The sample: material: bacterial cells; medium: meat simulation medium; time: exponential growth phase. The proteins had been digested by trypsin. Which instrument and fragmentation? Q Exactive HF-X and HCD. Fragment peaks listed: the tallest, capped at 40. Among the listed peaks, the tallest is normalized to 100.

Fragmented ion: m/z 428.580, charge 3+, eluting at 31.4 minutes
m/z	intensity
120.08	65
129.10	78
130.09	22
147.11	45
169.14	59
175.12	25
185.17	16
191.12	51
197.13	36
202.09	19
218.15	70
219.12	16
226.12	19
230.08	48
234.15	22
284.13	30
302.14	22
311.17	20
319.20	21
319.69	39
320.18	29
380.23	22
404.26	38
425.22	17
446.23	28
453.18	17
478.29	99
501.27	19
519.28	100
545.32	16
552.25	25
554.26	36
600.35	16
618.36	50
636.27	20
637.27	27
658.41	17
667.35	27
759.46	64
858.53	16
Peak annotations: [(175.12, "y1"), (545.32, "y4"), (658.41, "y5"), (759.46, "y6"), (380.23, "y6++"), (858.53, "y7"), (478.29, "y8++"), (319.20, "y8+++"), (230.08, "b2"), (202.09, "a2")]
Shortlist:
#1 NDVPVTLQNKR: 0.99
Modifications: none | Backbone bonds with an ion: 7 of 10